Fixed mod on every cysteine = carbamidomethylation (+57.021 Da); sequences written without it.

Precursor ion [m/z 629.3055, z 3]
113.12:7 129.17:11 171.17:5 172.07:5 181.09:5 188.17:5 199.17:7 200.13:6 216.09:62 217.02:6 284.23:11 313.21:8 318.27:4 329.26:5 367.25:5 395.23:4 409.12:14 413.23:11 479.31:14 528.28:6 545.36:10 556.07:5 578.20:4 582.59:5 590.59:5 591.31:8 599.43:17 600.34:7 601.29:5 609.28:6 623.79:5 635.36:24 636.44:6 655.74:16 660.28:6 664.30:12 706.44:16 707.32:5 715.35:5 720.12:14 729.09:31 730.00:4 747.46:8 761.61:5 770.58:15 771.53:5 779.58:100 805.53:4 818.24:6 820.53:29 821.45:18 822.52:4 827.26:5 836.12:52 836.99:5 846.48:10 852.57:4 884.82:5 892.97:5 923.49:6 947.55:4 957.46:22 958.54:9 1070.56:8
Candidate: TNITEEQLHNAPEFSR
Confidence: confident
PTMs: none
Elemental formula: C80H124N24O29
Error: -1.0 ppm
Explained intensity: 64%
Bonds covered: 11 of 15
Precursor neutral mass: 1884.895 Da
Stretches of unproven order: E6-Q7, P12-E13, F14-R16
Assigned peaks:
  188.17 a2
  199.17 b2-NH3
  216.09 b2
  318.27 y5^2
  329.26 b3
  409.12 y3
  413.23 b4-NH3
  479.31 y8^2
  635.36 y5
  636.44 y5 13C
  664.30 y11^2
  706.44 y6
  707.32 y6 13C
  729.09 y12^2
  770.58 y13-H2O^2
  779.58 y13^2
  820.53 y7
  821.45 y7 13C
  836.12 y14^2
  892.97 y15^2
  957.46 y8
  958.54 y8 13C
  1070.56 y9

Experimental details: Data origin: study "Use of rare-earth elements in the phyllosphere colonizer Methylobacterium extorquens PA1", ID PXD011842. Sample source (organism): Methylorubrum extorquens PA1. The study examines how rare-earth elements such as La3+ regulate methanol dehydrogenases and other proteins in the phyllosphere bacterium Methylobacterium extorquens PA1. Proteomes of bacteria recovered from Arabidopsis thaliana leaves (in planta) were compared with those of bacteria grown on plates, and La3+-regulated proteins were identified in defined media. Recorded for this sample: strain: PA1; material: bacterial cells; setting: in planta (Arabidopsis thaliana phyllosphere). Proteins were cut into peptides with trypsin. Tandem mass spectra were obtained on Orbitrap Fusion by means of HCD fragmentation. Fragment masses are of low resolution, good to about 0.5 m/z.